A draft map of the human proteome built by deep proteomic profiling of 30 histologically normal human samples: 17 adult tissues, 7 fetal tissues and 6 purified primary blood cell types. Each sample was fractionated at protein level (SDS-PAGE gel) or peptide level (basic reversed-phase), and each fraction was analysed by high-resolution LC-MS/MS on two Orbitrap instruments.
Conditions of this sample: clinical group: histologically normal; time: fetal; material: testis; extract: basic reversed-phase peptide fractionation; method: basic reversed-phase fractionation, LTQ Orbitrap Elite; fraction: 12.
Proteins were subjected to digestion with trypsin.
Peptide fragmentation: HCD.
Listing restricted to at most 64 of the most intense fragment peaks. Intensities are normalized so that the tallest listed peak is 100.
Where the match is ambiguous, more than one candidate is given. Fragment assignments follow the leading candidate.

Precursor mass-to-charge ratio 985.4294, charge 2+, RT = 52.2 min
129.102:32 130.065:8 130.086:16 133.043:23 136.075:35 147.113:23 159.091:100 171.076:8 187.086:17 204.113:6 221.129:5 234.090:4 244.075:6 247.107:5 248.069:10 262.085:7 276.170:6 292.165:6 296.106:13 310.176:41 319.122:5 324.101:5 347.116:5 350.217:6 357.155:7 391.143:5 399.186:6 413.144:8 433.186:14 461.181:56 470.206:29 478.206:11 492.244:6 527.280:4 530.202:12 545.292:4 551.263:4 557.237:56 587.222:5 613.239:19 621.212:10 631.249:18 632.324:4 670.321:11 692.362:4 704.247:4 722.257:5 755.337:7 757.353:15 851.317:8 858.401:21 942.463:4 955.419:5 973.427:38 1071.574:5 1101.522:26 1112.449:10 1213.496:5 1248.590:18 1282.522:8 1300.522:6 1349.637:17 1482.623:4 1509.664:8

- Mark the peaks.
  129.10 = y1-H2O, 130.09 = y1-NH3, 133.04 = imm C(cam), 136.08 = imm Y, 147.11 = y1, 159.09 = imm W, 234.09 = int. C[Carbamidomethyl]T-CO, 244.08 = int. C[Carbamidomethyl]T-H2O, 247.11 = a2, 248.07 = int. SC[Carbamidomethyl], 262.09 = int. C[Carbamidomethyl]T, 276.17 = int. FK, 292.17 = y2-H2O, 296.11 = int. C[Carbamidomethyl]Y-CO, 310.18 = y2, 319.12 = int. WC[Carbamidomethyl]-CO, 324.10 = int. C[Carbamidomethyl]Y, 347.12 = int. WC[Carbamidomethyl], 433.19 = a3, 461.18 = b3, 470.21 = y3, 492.24 = int. TFKD, 551.26 = y9^2, 557.24 = y4, 621.21 = b4, 670.32 = y5, 704.25 = b5-H2O, 722.26 = b5, 755.34 = y12^2, 757.35 = y6, 851.32 = b6-H2O, 858.40 = y7, 955.42 = y8-H2O, 973.43 = y8, 1101.52 = y9, 1112.45 = b8, 1213.50 = b9, 1248.59 = y10, 1282.52 = b10-H2O, 1300.52 = b10, 1349.64 = y11, 1482.62 = b12-H2O, 1509.66 = y12

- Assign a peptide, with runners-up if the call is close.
  - [Gln->pyro-Glu]-QYWC[Carbamidomethyl]TFKDTSISC[Carbamidomethyl]YK: 99%

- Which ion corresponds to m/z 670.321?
  Ion y5 is the peak at m/z 670.321: the last 5 residues (ISCYK), charge 1+.

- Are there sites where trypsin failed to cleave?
  Total missed: 1 (after K7).

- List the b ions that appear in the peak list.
  b3, b4, b5, b8, b9 and b10.